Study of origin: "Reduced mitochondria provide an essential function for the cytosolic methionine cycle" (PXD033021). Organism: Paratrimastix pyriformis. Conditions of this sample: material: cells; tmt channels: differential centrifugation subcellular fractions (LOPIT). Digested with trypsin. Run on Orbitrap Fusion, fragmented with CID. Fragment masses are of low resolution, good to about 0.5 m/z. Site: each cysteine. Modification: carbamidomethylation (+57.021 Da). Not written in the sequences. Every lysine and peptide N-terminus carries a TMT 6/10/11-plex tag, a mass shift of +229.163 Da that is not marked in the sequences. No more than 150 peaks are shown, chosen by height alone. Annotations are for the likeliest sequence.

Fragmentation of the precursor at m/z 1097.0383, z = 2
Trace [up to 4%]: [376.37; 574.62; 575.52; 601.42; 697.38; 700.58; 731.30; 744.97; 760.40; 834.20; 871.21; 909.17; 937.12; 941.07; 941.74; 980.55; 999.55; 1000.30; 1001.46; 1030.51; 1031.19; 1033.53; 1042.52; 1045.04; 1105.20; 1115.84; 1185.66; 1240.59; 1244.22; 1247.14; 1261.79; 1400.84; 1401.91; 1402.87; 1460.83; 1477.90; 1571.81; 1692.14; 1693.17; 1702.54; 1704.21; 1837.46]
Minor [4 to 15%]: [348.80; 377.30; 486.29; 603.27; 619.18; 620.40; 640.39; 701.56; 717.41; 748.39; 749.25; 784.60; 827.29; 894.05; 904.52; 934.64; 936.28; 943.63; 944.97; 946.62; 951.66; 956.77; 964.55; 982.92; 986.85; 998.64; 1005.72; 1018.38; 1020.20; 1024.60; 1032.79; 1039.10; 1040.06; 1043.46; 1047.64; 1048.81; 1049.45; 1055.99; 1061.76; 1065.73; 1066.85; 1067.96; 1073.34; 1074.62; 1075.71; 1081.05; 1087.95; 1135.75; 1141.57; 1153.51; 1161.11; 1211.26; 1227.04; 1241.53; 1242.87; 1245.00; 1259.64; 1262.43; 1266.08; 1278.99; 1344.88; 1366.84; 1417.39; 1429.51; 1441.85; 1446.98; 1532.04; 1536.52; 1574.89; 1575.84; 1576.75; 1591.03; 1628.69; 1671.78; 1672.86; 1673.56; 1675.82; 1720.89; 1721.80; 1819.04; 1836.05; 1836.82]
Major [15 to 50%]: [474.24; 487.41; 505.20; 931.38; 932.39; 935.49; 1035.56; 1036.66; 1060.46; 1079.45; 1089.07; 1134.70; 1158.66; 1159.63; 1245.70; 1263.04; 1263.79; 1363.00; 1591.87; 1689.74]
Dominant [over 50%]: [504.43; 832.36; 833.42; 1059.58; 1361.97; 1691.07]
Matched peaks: y1 +K (376.37), y2 +Q (504.43), y4 +ED (748.39), y5 +W (934.64), y6 +T (1035.56), y7 +V (1134.70), y9 +VQ (1361.97), y11 +ND (1591.03), b2 +ED (474.24), b3 +E (603.27), b4 +N (717.41), b5 +D (832.36), b6 +V (931.38), b7 +Q (1059.58), b8 +V (1158.66), b9 +T (1259.64), b11 +WE (1574.89), b12 +D (1689.74), y2-H2O (486.29), y2-NH3 (487.41), y3-H2O (601.42), y8-NH3 (1245.70), y9-NH3 (1344.88), b7-NH3 (1042.52), b8-NH3 (1141.57), b9-H2O (1241.53), b12-H2O (1671.78), b12-NH3 (1672.86), y4 isotope (749.25), b5 isotope (833.42), y6 isotope (1036.66), b7 isotope (1060.46), y7 isotope (1135.75), y9 isotope (1363.00), b11 isotope (1575.84)
Peptide: EDENDVQVTWEDQK (confidence 0.99)
Formula: C88[13C]8H147N21[15N]2O35; Backbone bonds with an ion: 12 of 13; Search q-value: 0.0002; Observed mass: 2192.062 Da